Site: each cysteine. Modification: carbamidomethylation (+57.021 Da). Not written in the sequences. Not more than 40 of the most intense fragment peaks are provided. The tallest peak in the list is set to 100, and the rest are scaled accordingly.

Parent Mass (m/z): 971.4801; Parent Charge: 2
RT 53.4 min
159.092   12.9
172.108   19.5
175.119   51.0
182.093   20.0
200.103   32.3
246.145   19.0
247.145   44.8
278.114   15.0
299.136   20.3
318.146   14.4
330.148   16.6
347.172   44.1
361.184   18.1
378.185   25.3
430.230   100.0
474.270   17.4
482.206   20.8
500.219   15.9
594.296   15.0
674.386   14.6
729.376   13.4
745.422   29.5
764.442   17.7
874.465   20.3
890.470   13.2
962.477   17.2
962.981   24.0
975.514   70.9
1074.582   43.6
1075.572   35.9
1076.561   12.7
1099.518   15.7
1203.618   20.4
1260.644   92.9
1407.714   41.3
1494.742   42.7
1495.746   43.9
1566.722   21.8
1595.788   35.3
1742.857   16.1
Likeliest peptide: QAFTSFGEVTEATVIADR
Reliability: near certain, 99%
Mods: none | Molecular formula: C85H132N22O30 | Calculated monoisotopic mass: 1940.9480 Da | Mass error: -1.2 ppm | Matched intensity: 63% | Cleavages seen: 14 of 17 | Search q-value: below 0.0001 | Precursor neutral mass: 1940.946 Da | Order not shown by the fragments: Q1-A2, T13-V14, A16-D17
Peak labels: 172.108 = a2; 175.119 = y1; 182.093 = b2-H2O; 200.103 = b2; 330.148 = b3-NH3; 347.172 = b3; 361.184 = y3; 474.270 = y4; 674.386 = y6; 745.422 = y7; 874.465 = y8; 962.477 = precursor-H2O^2; 962.981 = precursor-H2O^2 isotope; 975.514 = y9; 1074.582 = y10; 1203.618 = y11; 1260.644 = y12; 1407.714 = y13; 1494.742 = y14; 1495.746 = y14 isotope; 1595.788 = y15; 1742.857 = y16

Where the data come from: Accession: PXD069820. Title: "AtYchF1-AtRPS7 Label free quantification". Species of origin: Arabidopsis thaliana. The sample: material: whole seedlings; time: 11 days old. Proteins were subjected to digestion with trypsin. Spectra were acquired by HCD fragmentation; the instrument was Orbitrap Fusion Lumos.